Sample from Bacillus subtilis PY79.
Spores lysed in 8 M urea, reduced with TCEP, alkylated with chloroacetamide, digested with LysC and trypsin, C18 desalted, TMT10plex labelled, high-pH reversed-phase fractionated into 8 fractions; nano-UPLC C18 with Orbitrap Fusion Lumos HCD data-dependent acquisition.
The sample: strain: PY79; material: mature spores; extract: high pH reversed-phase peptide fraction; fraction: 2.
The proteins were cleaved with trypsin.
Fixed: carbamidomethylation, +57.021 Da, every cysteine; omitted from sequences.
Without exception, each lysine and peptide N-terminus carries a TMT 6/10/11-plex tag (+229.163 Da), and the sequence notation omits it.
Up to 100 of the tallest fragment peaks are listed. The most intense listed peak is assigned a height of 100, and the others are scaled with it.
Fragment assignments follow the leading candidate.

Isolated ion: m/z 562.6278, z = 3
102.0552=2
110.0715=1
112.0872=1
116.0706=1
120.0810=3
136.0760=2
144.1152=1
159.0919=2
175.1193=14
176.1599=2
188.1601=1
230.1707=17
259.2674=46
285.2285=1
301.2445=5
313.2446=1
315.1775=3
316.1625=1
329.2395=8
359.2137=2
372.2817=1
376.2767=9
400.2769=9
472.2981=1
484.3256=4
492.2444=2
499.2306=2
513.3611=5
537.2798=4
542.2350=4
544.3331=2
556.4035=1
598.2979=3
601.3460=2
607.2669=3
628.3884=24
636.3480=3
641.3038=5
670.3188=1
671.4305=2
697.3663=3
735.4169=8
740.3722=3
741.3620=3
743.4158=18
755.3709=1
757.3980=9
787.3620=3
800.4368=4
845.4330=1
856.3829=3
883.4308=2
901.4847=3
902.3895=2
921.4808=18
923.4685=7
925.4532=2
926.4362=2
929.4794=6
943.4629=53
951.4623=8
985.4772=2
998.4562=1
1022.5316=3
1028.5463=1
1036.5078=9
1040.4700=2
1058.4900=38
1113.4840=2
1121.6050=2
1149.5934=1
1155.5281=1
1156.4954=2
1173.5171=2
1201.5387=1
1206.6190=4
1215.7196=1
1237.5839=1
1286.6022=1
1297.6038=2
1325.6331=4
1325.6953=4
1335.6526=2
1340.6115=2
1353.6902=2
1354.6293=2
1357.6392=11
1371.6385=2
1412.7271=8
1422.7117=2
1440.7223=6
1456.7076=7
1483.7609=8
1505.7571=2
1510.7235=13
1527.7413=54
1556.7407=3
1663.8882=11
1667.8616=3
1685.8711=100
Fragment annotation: 175.1193 y1, 537.2798 y5, 636.3480 y6, 735.4169 y7, 943.4629 y9, 1058.4900 y10, 1173.5171 y11, 1286.6022 y12, 1357.6392 y13, 329.2395 b1, 400.2769 b2, 513.3611 b3, 628.3884 b4, 743.4158 b5, 800.4368 b6, 951.4623 b7, 1149.5934 b9, 1206.6190 b10, 1353.6902 b11, 1440.7223 b12, 315.1775 y3-H2O, 316.1625 y3-NH3, 925.4532 y9-H2O, 926.4362 y9-NH3, 1156.4954 y11-NH3, 1340.6115 y13-NH3, 670.3188 y13-H2O++, 1422.7117 b12-H2O, 301.2445 a1, 372.2817 a2, 923.4685 a7, 1121.6050 a9, 1325.6953 a11, 1412.7271 a12, 1685.8711 precursor, 112.0872 immonium R-NH3, 120.0810 immonium F, 230.1707 whole tag
Interpretation: VALDDGEVVGFSAR and a sodium ion in place of a proton (+21.982 Da), position not fixed by the fragments
Estimated probability: 90%
Other contenders: none found
Protein: Sporulation protein YpeB (ypeB, P38490); Position in protein: 349-362; Organism: Bacillus subtilis; Neutral mass: 1684.862 Da